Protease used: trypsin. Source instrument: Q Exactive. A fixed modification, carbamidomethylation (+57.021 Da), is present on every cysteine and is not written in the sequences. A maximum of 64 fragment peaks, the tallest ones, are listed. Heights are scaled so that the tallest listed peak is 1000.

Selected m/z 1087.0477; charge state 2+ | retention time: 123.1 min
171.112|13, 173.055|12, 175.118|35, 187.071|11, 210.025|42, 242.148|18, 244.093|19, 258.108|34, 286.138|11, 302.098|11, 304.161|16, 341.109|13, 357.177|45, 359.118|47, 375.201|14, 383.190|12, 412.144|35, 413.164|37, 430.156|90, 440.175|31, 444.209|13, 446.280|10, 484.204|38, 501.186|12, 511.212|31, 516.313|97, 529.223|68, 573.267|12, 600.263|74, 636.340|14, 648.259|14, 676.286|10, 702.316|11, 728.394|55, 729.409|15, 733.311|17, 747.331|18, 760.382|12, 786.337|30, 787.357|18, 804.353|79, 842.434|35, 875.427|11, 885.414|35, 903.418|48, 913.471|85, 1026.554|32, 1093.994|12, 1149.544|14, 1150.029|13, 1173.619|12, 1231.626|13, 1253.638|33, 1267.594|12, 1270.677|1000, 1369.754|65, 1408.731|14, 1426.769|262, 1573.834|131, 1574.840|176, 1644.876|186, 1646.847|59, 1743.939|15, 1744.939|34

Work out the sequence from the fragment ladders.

Neutral mass 2172.081 Da (precursor m/z 1087.0477, 2+).

y series (read from the C-terminus; start 19.018, water plus a proton):
y1 175.118: +156.100 = R
y2 304.161: +129.043 = E
y4 516.313: +212.152 = perhaps L/I + V (order unknown)
y6 728.394: +212.081 = perhaps D + P (order unknown)
y7 842.434: +114.040 = N
y8 913.471: +71.037 = A
y9 1026.554: +113.083 = L/I
y10 1173.619: +147.065 = F
y11 1270.677: +97.058 = P
y12 1369.754: +99.077 = V
y13 1426.769: +57.015 = G
y14 1573.834: +147.065 = F
y15 1644.876: +71.042 = A
y16 1743.939: +99.063 = V
From: last y ion; to: whole peptide (MH+); difference: 429.15 = a stretch that the mass alone does not identify

The b ladder begins at 1.007 (a proton) and is read from the N-terminus:
b2 173.055: +172.048 = perhaps D + G (order unknown)
b3 244.093: +71.038 = A
b4 359.118: +115.025 = D
b5 430.156: +71.038 = A
b6 529.223: +99.067 = V
b7 600.263: +71.040 = A
b8 747.331: +147.068 = F
b9 804.353: +57.022 = G
b10 903.418: +99.065 = V

The steps fix (172.048 Da)ADAVAFGVPFLAN(212.081 Da)(212.152 Da)ER, where a mass stands for residues that they leave open. Each L may be isoleucine.

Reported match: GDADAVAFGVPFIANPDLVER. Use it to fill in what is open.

172.048: GD, 172.048 by calculation
212.081: PD, 212.080 by calculation
212.152: LV, 212.152 by calculation
Calculated mass 2172.085 Da; observed 2172.081 Da.

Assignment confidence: very strong, 99%
Interpreted peaks:
internal AV	171.112
b2	173.055
y1	175.118
internal DA	187.071
internal AVA	242.148
b3	244.093
internal ADA	258.108
internal DAV	286.138
internal DAD	302.098
y2	304.161
b4-H2O	341.109
internal ADAV	357.177
b4	359.118
internal VAFG	375.201
b5-H2O	412.144
b5	430.156
b6-H2O	511.212
y4	516.313
b6	529.223
b7	600.263
y6	728.394
b8	747.331
b9-H2O	786.337
b9	804.353
y7	842.434
a10	875.427
b10-H2O	885.414
b10	903.418
y8	913.471
y9	1026.554
y10	1173.619
y11-NH3	1253.638
y11	1270.677
y12	1369.754
y13	1426.769
y14	1573.834
y14 13C	1574.840
y15	1644.876
y16	1743.939